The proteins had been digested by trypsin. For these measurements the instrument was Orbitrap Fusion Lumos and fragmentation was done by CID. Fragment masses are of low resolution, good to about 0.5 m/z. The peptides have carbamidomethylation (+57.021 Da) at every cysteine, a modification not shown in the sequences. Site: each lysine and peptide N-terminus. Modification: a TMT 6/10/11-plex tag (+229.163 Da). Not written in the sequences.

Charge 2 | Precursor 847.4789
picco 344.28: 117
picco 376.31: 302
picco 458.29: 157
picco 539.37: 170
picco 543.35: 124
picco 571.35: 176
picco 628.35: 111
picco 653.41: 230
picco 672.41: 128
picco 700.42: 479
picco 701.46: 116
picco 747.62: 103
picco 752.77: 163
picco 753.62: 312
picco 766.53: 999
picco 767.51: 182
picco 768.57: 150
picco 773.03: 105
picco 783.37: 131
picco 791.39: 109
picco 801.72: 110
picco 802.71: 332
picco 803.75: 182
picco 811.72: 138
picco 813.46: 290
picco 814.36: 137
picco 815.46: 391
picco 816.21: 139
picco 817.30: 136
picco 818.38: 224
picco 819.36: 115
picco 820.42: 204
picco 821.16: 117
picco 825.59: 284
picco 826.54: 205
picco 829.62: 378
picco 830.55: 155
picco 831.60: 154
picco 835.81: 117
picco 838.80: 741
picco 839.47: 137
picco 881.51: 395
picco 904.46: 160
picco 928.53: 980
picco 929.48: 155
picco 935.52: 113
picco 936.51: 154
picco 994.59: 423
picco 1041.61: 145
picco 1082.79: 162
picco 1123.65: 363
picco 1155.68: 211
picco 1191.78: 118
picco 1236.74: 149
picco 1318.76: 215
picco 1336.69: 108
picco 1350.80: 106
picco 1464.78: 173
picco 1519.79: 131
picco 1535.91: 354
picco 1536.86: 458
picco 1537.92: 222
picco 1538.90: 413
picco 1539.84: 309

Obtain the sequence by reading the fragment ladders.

Since the precursor at m/z 847.4789 has charge 2+, its neutral mass is 1692.943 Da.

y series, read from the C-terminus, starting from water plus a proton (19.018):
y1 376.31: +357.29 = K(+229.16)
y2 539.37: +163.06 = Y
y3 653.41: +114.04 = N
y4 766.53: +113.12 = L/I
y5 881.51: +114.98 = D
y6 994.59: +113.08 = L/I
y7 1123.65: +129.06 = E
y8 1236.74: +113.09 = L/I
y9 1350.80: +114.06 = N
From the final y ion to the whole peptide (MH+): 343.15 = N with the terminal +229.16

b series, read from the N-terminus, beginning at a proton (1.007):
b1 344.28: +343.27 = N with the terminal +229.16
b2 458.29: +114.01 = N
b3 571.35: +113.06 = L/I
b4 700.42: +129.07 = E
b5 813.46: +113.04 = L/I
b6 928.53: +115.07 = D
b7 1041.61: +113.08 = L/I
b8 1155.68: +114.07 = N
b9 1318.76: +163.08 = Y
Taking water and the last b ion from MH+ leaves 357.18 = K(+229.16)

The matching sequence is NNLEIDLNYK, which has a calculated mass of 1692.945 Da. Telling L from I takes more than these masses.

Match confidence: very strong, 99%
Fragment ions: 376.31 y(1)+, 539.37 y(2)+, 653.41 y(3)+, 766.53 y(4)+, 881.51 y(5)+, 994.59 y(6)+, 1123.65 y(7)+, 1236.74 y(8)+, 1350.80 y(9)+, 344.28 b(1)+, 458.29 b(2)+, 571.35 b(3)+, 700.42 b(4)+, 813.46 b(5)+, 928.53 b(6)+, 1041.61 b(7)+, 1155.68 b(8)+, 1318.76 b(9)+, 543.35 a(3)+, 672.41 a(4)+, 838.80 precursor-H2O++, 701.46 b(4)+ iso1, 767.51 y(4)+ iso1, 814.36 b(5)+ iso1, 929.48 b(6)+ iso1